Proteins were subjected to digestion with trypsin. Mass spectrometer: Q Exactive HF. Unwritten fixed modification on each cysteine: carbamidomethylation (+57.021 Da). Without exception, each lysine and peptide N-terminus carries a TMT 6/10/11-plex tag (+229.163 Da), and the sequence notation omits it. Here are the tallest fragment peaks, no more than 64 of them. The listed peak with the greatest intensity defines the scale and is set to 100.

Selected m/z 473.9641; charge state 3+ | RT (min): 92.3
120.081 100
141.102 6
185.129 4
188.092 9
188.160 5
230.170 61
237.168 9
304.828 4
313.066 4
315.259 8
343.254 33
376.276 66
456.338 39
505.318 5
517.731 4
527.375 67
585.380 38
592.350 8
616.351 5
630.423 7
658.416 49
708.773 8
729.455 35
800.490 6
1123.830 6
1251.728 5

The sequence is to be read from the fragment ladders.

The neutral mass calculated from the precursor m/z 473.9641 and charge 3+ is 1418.870 Da.

From a start of one proton (1.007), the b ions read from the N-terminal end:
b1 343.254: +342.247 = L/I with the terminal +229.16
b2 456.338: +113.084 = L/I
b3 527.375: +71.037 = A
b4 658.416: +131.041 = M
b5 729.455: +71.039 = A
b6 800.490: +71.035 = A
What is left from the last b ion to MH+ less water: 601.38 = an unresolved gap

Result: LLAMAA(601.38 Da), incomplete where a mass is shown. Each L may be isoleucine.

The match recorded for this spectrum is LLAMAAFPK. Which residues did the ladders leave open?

601.38 Da is FPK(+229.16), whose residues add up to 601.379.
Its calculated mass is 1418.873 Da, and the precursor gives 1418.870.

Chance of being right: 99%
Assigned peaks: 120.081 is Imm-F; 185.129 is internal LA; 230.170 is cleaved tag; 237.168 is y2++; 315.259 is a1; 343.254 is b1; 376.276 is y1; 456.338 is b2; 527.375 is b3; 630.423 is a4; 658.416 is b4; 729.455 is b5; 800.490 is b6